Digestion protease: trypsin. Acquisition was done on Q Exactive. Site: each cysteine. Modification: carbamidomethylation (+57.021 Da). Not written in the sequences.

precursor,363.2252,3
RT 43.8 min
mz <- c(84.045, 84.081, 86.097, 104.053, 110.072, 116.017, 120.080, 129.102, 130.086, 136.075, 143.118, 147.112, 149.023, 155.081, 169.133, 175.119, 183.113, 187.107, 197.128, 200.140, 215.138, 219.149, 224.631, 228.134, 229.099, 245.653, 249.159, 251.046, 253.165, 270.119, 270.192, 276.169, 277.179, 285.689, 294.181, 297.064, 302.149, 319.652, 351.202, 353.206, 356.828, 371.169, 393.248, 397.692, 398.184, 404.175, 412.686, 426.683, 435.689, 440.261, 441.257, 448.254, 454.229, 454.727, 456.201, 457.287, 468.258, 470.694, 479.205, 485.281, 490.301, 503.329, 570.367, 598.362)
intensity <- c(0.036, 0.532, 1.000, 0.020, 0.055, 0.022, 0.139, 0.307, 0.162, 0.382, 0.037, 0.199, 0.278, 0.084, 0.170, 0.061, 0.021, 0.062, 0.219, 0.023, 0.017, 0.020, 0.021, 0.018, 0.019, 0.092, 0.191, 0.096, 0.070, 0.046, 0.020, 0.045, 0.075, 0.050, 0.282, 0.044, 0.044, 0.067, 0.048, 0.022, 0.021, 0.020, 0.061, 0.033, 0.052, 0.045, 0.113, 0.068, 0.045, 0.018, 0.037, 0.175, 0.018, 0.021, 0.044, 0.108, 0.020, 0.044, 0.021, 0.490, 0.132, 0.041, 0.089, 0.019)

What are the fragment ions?
  147.112 y1
  294.181 y2
  393.248 y3
  197.128 y3^2
  490.301 y4
  245.653 y4^2
  270.192 b2
  485.281 b4
  598.362 b5
  129.102 y1-H2O
  130.086 y1-NH3
  276.169 y2-H2O
  253.165 b2-NH3
  468.258 b4-NH3
  457.287 a4
  570.367 a5
  200.140 internal-NL-CO
  228.134 internal-NL
  84.081 immonium K-NH3
  86.097 immonium L/I
  120.080 immonium F

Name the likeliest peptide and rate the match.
{"IRTNLPVFK": 0.99}

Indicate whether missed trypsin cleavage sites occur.
missed=1; after R2.

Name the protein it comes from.
Sorting nexin-3 (DPMN_043234, A0A9D4D1Z1), residues 51 to 59.

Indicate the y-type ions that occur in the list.
y1, y2, y3 and y4.

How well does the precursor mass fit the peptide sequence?
The theoretical value, m/z 363.2256, yields a relative error of -1.1 ppm.